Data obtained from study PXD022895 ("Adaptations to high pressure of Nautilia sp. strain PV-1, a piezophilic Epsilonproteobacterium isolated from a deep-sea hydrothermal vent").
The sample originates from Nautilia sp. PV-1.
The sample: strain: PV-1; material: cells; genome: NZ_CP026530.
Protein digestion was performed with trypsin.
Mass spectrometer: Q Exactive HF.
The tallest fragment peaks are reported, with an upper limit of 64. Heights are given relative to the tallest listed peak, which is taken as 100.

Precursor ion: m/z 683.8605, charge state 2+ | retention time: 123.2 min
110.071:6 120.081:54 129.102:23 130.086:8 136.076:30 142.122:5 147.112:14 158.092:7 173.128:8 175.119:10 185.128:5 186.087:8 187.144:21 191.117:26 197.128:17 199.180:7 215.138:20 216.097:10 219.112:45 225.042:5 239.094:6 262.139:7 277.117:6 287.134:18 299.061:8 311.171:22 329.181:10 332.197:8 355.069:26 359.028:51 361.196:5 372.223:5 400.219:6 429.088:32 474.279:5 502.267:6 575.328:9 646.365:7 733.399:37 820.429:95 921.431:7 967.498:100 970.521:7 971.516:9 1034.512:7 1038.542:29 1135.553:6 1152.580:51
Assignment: ITNAFSSATLWR (99%)
Modifications: none | Elemental formula: C62H95N17O18 | Explained intensity: 68% | Protein match: Quinone-reactive Ni/Fe-hydrogenase large chain (NAMH_0575, B9L8N3) | Protein positions: 29-40 | Order taken from the database: I1-T2
Assignments:
120.081	immonium F
158.092	y1-NH3
175.119	y1
186.087	internal NA
187.144	a2
191.117	internal AF-CO
197.128	b2-H2O
215.138	b2
216.097	internal TN
219.112	internal AF
287.134	internal TNA
311.171	b3-H2O
329.181	b3
361.196	y2
372.223	a4
400.219	b4
474.279	y3
575.328	y4
646.365	y5
733.399	y6
820.429	y7
967.498	y8
1038.542	y9
1135.553	y10-NH3
1152.580	y10